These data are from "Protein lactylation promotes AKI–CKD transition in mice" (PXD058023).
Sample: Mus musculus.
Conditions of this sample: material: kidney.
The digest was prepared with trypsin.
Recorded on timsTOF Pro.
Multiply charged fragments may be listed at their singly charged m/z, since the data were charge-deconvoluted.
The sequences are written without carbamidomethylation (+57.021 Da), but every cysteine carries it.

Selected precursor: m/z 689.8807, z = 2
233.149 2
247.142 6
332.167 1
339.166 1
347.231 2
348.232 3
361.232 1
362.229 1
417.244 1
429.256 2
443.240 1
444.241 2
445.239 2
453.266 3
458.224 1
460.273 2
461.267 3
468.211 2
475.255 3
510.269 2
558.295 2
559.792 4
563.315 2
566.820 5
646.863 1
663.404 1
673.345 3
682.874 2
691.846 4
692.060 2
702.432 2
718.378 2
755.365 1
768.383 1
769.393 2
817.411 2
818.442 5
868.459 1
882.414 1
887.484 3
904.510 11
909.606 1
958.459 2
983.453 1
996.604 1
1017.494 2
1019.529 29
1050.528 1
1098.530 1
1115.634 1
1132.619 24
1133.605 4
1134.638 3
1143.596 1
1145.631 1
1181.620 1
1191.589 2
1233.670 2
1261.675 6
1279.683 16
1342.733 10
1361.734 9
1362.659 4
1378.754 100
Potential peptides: {"VFIDK(hib)QTNLSK": "good"}
Formula: C62H103N15O20; Monoisotopic mass: 1377.7504 Da; Precursor mass error: -2.6 ppm; Backbone bonds with an ion: 7 of 10; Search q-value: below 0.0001; Measured neutral mass: 1377.747 Da
Assigned peaks: y3 at 347.231, y4 at 461.267, y7 at 904.510, y8 at 1019.529, y8²⁺ at 510.269, y9 at 1132.619, y9²⁺ at 566.820, y10 at 1279.683, b2 at 247.142, b4 at 475.255, b9 at 1145.631, y4-NH3 at 444.241, y6-NH3 at 673.345, y7-NH3 at 887.484, y9-NH3²⁺ at 558.295, y10-H2O at 1261.675, prec at 1378.754, internal DK(hib)Q at 458.224